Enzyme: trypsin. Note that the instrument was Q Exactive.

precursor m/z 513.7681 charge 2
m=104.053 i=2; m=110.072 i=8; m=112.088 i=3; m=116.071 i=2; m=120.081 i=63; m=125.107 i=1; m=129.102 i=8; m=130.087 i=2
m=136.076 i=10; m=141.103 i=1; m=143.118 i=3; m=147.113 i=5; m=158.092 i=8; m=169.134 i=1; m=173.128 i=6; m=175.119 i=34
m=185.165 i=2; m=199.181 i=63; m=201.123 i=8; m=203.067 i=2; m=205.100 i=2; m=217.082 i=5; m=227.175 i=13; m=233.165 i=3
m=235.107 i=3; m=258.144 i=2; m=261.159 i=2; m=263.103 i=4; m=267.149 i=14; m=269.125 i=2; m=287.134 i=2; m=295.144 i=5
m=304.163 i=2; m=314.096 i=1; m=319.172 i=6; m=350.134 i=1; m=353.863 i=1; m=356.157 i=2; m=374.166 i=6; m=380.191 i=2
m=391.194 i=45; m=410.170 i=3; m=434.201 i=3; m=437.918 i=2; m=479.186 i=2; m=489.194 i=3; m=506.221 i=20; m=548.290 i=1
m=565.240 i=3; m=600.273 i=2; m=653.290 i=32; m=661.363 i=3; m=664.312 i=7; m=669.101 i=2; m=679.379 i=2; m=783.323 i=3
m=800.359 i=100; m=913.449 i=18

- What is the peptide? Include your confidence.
  IIFFDSER (very strong, 99%)

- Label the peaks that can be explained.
  175.119 y1
304.163 y2
391.194 y3
506.221 y4
653.290 y5
800.359 y6
913.449 y7
227.175 b2
158.092 y1-NH3
287.134 y2-NH3
374.166 y3-NH3
489.194 y4-NH3
783.323 y6-NH3
199.181 a2
203.067 internal-DS
217.082 internal-SE
233.165 internal-IF-CO
235.107 internal-FD-CO
261.159 internal-IF
263.103 internal-FD
267.149 internal-FF-CO
295.144 internal-FF
350.134 internal-FDS
410.170 internal-FFD
112.088 immonium R-NH3
120.081 immonium F
Looks chimeric with: ELHVSIPVVMDSGR, 3+, precursor 513.61. Ions: y3 319.172, b3 380.191, y4 434.201, y5 565.240, y6 664.312, b6 679.379